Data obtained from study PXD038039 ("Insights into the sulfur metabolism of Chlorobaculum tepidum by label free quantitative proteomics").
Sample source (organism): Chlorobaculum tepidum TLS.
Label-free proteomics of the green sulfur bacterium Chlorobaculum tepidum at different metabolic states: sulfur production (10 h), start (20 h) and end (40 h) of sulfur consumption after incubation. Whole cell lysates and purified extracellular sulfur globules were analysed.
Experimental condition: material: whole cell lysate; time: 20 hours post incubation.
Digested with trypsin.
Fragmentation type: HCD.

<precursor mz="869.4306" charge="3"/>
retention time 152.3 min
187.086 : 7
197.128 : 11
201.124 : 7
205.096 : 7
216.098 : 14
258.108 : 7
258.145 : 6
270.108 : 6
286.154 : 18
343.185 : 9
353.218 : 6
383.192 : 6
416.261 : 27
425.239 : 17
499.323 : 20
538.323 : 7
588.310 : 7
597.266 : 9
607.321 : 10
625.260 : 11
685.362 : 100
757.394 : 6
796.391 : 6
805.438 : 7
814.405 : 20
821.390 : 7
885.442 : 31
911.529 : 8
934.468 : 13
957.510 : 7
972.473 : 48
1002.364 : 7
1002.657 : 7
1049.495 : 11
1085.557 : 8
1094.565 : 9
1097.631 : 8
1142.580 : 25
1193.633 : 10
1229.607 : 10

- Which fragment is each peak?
  416.261  y3 +LQR
588.310  y5 +GD
685.362  y6 +P
343.185  y6^2
814.405  y7 +E
885.442  y8 +A
972.473  y9 +S
1085.557  y10 +L
1142.580  y11 +G
1229.607  y12 +S
625.260  b6
821.390  b8 +PV
934.468  b9 +I
1049.495  b10 +D
286.154  y2-17
796.391  y7-18
597.266  a6
197.128  int PV
201.124  int LS
205.096  int GF
216.098  int NT
258.108  int GEA
258.145  int SGL
270.108  int PGD
383.192  int PGDL
425.239  int PVID
538.323  int PVIDL

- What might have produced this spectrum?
  YGFGEAPVIDLNTSGLSAEPGDLQR
Certainty: firm, 99%